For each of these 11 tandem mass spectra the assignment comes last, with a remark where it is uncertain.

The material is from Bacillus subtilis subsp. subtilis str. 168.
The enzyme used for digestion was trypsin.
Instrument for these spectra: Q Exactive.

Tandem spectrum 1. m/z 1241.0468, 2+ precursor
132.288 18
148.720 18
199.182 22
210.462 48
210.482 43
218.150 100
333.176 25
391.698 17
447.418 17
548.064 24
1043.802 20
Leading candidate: ILSGDEEEIEM(+15.99)RDLEDEEDAK (confidence 60%); alternatively other (confidence 40%)
Peak annotations:
mz,ion
199.182,a2
218.150,y2
333.176,y3

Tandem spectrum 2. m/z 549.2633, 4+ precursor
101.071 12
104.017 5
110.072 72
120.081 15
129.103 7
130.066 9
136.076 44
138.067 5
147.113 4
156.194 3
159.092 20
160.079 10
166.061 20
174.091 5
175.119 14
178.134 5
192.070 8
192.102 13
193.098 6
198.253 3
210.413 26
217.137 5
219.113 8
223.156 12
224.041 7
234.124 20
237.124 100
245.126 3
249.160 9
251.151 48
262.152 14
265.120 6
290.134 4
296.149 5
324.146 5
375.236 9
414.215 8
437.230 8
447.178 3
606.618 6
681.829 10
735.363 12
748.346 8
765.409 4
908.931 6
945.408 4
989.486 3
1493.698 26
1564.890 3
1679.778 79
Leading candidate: TYLHWMENIRDWC[+71.0371]ISR (confidence 90%)
Protein match: Valine--tRNA ligase (valS, Q05873); Residues: 395-410
Peak annotations:
mz,ion
110.072,imm(H)
136.076,imm(Y)
159.092,imm(W)
175.119,y1
223.156,LH-28 internal
237.124,a2
245.126,y2-17
251.151,LH internal
262.152,y2
265.120,b2
296.149,HW-28 internal
324.146,HW internal
375.236,y3
414.215,YLH internal
437.230,LHW internal
681.829,y10(2+)
735.363,y5
908.931,y13(2+)
1493.698,y11
1679.778,y12

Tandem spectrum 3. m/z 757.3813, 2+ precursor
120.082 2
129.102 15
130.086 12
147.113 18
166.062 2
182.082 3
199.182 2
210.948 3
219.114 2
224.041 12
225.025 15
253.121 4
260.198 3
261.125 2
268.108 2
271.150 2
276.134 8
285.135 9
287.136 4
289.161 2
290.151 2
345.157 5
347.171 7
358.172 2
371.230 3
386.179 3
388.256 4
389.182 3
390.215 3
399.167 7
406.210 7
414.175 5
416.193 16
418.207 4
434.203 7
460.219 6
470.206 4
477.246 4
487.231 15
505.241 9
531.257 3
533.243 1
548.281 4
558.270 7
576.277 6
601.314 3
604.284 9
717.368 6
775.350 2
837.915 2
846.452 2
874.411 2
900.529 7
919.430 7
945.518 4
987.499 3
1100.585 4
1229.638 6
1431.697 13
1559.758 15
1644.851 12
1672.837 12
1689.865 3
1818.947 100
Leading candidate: FHELLVDFSHNR (confidence 90%)
Bonds covered: 6 of 11; Protein match: Uncharacterized HTH-type transcriptional regulator YdhC (ydhC, O05494); Residues: 139-150
Peak annotations:
mz,ion
120.082,imm(F)
271.150,y2-18
285.135,b2
289.161,y2
386.179,a3
414.175,b3
775.350,y6
874.411,y7
987.499,y8
1100.585,y9
1229.638,y10

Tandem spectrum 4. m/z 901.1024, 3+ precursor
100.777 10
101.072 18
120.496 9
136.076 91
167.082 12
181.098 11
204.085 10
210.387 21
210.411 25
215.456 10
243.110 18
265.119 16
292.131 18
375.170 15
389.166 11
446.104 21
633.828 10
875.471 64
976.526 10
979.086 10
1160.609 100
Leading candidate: EYVNLM(+15.99)INQEYQPSTPTFLNAGR (confidence 60%); alternatively other (confidence 40%)
Peak annotations:
mz,ion
101.072,imm(Q)
136.076,imm(Y)
243.110,NQ internal
265.119,a2
292.131,YQ internal
375.170,NLM(+15.99) internal
875.471,y8
976.526,y9
1160.609,y11

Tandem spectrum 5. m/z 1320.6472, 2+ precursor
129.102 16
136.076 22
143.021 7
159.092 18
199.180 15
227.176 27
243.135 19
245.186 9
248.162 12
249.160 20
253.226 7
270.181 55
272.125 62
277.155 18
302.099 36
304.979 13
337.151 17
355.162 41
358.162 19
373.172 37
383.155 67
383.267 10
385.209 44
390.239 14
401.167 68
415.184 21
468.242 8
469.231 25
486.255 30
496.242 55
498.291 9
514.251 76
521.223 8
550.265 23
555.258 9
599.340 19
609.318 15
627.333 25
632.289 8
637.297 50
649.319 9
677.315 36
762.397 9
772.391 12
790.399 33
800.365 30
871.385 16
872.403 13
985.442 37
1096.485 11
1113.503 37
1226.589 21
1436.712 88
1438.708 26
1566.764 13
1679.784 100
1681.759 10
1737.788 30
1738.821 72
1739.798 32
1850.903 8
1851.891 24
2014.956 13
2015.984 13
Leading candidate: EDGVLIYIGDEPLLQNAYSC[+71.0371]QTK (confidence 90%)
Protein match: UDP-N-acetylmuramoyl-tripeptide--D-alanyl-D-alanine ligase (murF, P96613); Residues: 217-239
Peak annotations:
mz,ion
129.102,y1-18
136.076,imm(Y)
199.180,LI-28 internal
227.176,LI internal
248.162,y2
249.160,IY-28 internal
270.181,GVL internal
272.125,DGV internal
277.155,IY internal
302.099,b3
373.172,a4
383.155,b4-18
383.267,GVLI internal
385.209,DGVL internal
390.239,LIY internal
401.167,b4
415.184,IGDE internal
486.255,a5
496.242,b5-18
514.251,b5
550.265,y4
599.340,a6
609.318,b6-18
627.333,b6
637.297,y5
772.391,b7-18
790.399,b7
800.365,y6
871.385,y7
985.442,y8
1096.485,y9-17
1113.503,y9
1226.589,y10
1436.712,y12
1737.788,y15
1850.903,y16

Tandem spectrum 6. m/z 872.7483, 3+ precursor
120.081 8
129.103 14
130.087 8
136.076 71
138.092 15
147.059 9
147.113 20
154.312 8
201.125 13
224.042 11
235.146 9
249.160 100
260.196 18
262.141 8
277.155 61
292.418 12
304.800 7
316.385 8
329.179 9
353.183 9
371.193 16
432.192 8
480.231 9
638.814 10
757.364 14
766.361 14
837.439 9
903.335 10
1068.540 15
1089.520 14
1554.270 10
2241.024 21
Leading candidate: IYVTTNIFAHNENM(+15.99)DGLEDYLK (confidence 60%); alternatively other (confidence 40%)
Peak annotations:
mz,ion
120.081,imm(F)
129.103,y1-18
130.087,y1-17
136.076,imm(Y)
147.113,y1
201.125,VT internal
249.160,a2
260.196,y2
277.155,b2
837.439,y7
2241.024,y19

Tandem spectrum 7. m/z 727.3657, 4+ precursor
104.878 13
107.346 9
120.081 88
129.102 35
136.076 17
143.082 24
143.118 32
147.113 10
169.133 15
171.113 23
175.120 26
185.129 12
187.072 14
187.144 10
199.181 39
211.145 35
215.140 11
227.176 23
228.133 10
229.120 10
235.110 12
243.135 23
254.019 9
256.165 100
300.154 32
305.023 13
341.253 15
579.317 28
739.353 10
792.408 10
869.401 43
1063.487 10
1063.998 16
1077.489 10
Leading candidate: AALIEGLLDGTIDFIATDHAPHTEEEK (confidence 90%)
Bonds covered: 7 of 26; Protein match: Dihydroorotase (pyrC, P25995); Residues: 287-313
Peak annotations:
mz,ion
120.081,imm(F)
129.102,y1-18
143.082,b2
147.113,y1
256.165,b3
300.154,IEG internal
739.353,y13(2+)
869.401,y7
1063.487,y19(2+)
1077.489,y9

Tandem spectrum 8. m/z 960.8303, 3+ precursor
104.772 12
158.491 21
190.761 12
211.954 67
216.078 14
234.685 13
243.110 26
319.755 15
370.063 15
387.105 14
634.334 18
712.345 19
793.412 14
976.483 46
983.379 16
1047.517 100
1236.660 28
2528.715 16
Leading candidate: DQLAFHVLQALGGQQNIANLDAC[+71.0371]ITR (confidence 60%); alternatively other (confidence 40%)
Peak annotations:
mz,ion
243.110,QN internal
634.334,y5
712.345,b6
793.412,b7-18
976.483,y8
1047.517,y9
1236.660,b11

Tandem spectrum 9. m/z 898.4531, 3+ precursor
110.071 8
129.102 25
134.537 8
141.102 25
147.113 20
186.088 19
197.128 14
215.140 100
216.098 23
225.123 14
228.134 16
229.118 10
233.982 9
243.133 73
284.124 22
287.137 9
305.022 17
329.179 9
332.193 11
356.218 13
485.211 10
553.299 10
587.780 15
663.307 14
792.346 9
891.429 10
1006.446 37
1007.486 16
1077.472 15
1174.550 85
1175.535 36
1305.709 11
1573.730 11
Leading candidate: ELLNTLADHLLANTPADVEEAMGQK (confidence 90%)
Bonds covered: 11 of 24; Protein match: Elongation factor Ts (tsf, P80700); Residues: 90-114
Peak annotations:
mz,ion
110.071,imm(H)
129.102,y1-18
147.113,y1
186.088,AN internal
215.140,a2
216.098,NT internal
225.123,b2-18
228.134,LN internal
229.118,VE internal
243.133,b2
284.124,PAD internal
287.137,ANT internal
332.193,y3
356.218,b3
553.299,b5-18
587.780,y11(2+)
663.307,y6
792.346,y7
891.429,y8
1006.446,y9
1077.472,y10
1174.550,y11
1573.730,y15

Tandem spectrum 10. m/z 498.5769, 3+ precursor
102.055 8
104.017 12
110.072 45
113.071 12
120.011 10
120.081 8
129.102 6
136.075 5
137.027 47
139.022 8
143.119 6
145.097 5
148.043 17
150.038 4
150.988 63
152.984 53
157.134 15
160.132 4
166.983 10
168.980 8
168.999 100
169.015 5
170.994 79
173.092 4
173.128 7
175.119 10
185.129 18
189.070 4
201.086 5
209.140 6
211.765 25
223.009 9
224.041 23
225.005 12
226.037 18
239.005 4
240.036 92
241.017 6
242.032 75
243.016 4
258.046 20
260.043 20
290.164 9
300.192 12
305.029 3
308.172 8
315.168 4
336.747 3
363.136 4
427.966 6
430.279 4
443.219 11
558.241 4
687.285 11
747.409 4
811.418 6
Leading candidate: GLHVTAEVEDHMR (confidence 90%)
Bonds covered: 6 of 12; Protein match: Alanine--tRNA ligase (alaS, O34526); Residues: 547-559
Peak annotations:
mz,ion
102.055,imm(E)
110.072,imm(H)
143.119,a2
175.119,y1
290.164,b6(2+)
308.172,b3
443.219,y3
558.241,y4
687.285,y5

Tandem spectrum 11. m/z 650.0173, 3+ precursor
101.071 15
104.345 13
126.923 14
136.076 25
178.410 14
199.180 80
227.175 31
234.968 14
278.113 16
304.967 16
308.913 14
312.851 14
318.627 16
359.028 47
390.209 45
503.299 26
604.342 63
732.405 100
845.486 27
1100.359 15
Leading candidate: LIYNLEDEIIQTLQSR (confidence 90%)
Bonds covered: 6 of 15; Protein match: ESX secretion system protein YueB (yueB, O32101); Residues: 629-644
Peak annotations:
mz,ion
101.071,imm(Q)
136.076,imm(Y)
199.180,a2
227.175,b2
278.113,YN internal
390.209,y3
503.299,y4
604.342,y5
732.405,y6
845.486,y7